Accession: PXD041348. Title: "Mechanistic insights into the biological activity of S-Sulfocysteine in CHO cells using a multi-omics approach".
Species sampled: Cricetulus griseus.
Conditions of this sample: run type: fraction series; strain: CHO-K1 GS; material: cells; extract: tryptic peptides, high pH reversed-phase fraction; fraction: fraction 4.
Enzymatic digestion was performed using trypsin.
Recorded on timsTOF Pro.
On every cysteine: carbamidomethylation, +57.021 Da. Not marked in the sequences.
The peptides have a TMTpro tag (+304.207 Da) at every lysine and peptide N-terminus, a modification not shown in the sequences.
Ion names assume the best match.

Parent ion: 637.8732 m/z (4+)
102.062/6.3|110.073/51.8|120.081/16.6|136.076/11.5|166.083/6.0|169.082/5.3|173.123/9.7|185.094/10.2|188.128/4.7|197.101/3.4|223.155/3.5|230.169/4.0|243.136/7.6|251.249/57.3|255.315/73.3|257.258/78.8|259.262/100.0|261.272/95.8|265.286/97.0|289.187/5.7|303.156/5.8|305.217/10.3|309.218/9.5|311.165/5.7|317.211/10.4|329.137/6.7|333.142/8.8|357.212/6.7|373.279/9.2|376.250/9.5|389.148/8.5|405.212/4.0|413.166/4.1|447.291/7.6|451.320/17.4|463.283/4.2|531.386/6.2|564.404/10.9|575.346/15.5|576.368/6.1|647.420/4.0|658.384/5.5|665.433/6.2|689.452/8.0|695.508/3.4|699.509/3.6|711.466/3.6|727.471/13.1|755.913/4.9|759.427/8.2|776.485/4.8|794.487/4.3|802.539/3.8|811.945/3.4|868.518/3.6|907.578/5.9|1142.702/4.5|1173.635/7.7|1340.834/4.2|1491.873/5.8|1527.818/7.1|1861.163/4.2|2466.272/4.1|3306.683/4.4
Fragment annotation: 110.073 Imm-H | 305.217 cleaved tag | 376.250 b1 | 447.291 b2 | 451.320 y1 | 564.404 y2 | 575.346 b3 | 658.384 b4-H2O | 755.913 b12-H2O 2+ | 759.427 b5-H2O | 776.485 y4-H2O | 794.487 y4 | 907.578 y5 | 1173.635 b9-H2O
Ranking: {"AAQTTIETAIHSLIETLK": "90%"}
PTMs: only the fixed ones
Elemental formula: C101[13C]14H196N24[15N]4O35
Explained intensity: 17%
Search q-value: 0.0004
Measured neutral mass: 2547.464 Da
Order not fixed by the main ion series: T4-L13, E15-T16